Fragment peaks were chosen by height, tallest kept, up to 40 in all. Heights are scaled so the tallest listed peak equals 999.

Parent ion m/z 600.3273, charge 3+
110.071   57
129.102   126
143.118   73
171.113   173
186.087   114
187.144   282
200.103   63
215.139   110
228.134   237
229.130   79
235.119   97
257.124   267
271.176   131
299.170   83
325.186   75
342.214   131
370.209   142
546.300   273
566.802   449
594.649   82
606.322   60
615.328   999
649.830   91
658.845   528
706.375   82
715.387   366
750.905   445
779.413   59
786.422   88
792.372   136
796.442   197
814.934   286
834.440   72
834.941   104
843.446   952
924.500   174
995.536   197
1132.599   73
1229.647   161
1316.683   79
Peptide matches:
1. IGGAALSPHAQHISVNAR | secure
Mods: none
Chemical formula: C77H127N27O23
Theoretical neutral mass: 1797.9598 Da
Error: +0.1 ppm
Bond coverage: 12 of 17
Neutral mass: 1797.960 Da
Order not fixed by the main ion series: H12-I13, S14-R18
Assignments:
Imm-H: 110.07
a2: 143.12
b2: 171.11
int(NA): 186.09
int(AQ): 200.10
b3: 228.13
y2-NH3: 229.13
int(PH): 235.12
int(GGAA): 257.12
a4: 271.18
b4: 299.17
a5: 342.21
b5: 370.21
y5: 546.30
y10++: 566.80
parent-NH3+++: 594.65
y11-H2O++: 606.32
y11++: 615.33
y12++: 658.85
y13-H2O++: 706.38
y13++: 715.39
y14++: 750.91
y7-NH3: 779.41
y15++: 786.42
y7: 796.44
y16++: 814.93
y17-H2O++: 834.44
y17-H2O++ M+1: 834.94
y17++: 843.45
y8: 924.50
y9: 995.54
y10: 1132.60
y11: 1229.65
y12: 1316.68

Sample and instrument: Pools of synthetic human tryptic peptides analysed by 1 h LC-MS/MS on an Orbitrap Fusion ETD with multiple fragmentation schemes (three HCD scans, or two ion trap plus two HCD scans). Fragmentation was carried out by HCD. These are synthetic peptides, not a digest.